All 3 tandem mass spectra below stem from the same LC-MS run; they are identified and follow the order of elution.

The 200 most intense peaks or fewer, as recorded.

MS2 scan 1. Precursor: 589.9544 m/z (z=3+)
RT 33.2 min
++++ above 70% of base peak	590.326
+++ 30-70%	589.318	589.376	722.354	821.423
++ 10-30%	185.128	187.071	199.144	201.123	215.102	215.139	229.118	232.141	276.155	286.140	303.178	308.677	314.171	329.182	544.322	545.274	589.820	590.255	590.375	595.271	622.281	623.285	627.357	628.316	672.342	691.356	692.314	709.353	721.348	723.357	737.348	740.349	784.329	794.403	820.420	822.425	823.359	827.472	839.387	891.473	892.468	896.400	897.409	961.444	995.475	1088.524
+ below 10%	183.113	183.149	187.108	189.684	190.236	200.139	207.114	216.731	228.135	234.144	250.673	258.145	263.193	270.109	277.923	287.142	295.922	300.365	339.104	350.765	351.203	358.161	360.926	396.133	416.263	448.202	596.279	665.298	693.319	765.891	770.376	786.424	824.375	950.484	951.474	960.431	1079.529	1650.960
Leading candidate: LDPAKM[Oxidation]TVATEFGDEK (confidence 99%)
Share of listed intensity explained: 14%
Residues whose order the peaks leave open: L1-D2, P3-K5, A9-E11, G13-D14, E15-K16
Annotated peaks:
201.123	a2
229.118	b2
258.145	y2-H2O
276.155	y2
448.202	y4
595.271	y5
596.279	y5 isotope
622.281	y11^2
672.342	b6
770.376	y14^2
896.400	y8
897.409	y8 isotope
995.475	y9

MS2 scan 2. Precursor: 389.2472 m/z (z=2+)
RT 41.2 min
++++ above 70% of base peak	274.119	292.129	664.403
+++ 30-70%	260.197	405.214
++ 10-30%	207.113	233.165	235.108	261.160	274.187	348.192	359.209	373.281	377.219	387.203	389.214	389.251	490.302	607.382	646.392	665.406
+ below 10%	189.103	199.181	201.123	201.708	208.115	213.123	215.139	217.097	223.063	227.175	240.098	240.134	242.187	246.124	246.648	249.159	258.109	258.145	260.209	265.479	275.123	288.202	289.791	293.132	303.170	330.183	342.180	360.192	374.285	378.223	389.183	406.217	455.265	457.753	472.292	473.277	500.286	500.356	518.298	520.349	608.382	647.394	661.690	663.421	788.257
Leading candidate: LGSFLLK (confidence 99%)
Share of listed intensity explained: 83%
Residues whose order the peaks leave open: L6-K7
Annotated peaks:
199.181	internal LL-CO
207.113	internal SF-CO
208.115	internal SF-CO isotope
217.097	internal SF-H2O
227.175	internal LL
233.165	internal FL-CO
235.108	internal SF
240.134	b3-H2O
242.187	y2-H2O
258.145	b3
260.197	y2
261.160	internal FL
274.119	internal GSF-H2O
275.123	internal GSF-H2O isotope
292.129	internal GSF
293.132	internal GSF isotope
330.183	internal SFL-H2O
348.192	internal SFL
373.281	y3
374.285	y3 isotope
377.219	a4
378.223	a4 isotope
387.203	b4-H2O
389.251	parent^2
405.214	b4
406.217	b4 isotope
490.302	a5
500.286	b5-H2O
518.298	b5
520.349	y4
607.382	y5
608.382	y5 isotope
646.392	y6-H2O
647.394	y6-H2O isotope
664.403	y6
665.406	y6 isotope

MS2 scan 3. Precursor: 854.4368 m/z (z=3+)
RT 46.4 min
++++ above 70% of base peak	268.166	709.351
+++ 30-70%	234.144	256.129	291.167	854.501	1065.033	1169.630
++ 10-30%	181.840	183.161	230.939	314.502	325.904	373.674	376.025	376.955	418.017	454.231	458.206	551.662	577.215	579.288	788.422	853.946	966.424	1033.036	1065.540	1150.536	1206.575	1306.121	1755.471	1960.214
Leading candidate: ATLFTTEM[Oxidation]IRPDTVFLPSAYGSK (confidence 90%)
Share of listed intensity explained: 48%
Residues whose order the peaks leave open: A1-F4, T5-D12, T13-L16, P17-A19, S22-K23
Annotated peaks:
234.144	y2
256.129	internal PSA
268.166	b3-H2O
291.167	y3
454.231	y4
709.351	y7
1033.036	y19-CH4SO^2
1065.033	y19^2
1065.540	y19^2 isotope
1169.630	y11

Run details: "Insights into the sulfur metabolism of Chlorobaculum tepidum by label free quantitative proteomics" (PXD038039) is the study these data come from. organism=Chlorobaculum tepidum TLS. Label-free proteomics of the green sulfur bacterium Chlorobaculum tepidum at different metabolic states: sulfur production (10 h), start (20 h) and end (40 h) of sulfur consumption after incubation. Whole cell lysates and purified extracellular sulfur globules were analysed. The sample: material: extracellular sulfur globules; time: 40 hours post incubation. The protease here was trypsin. Fragmentation | HCD.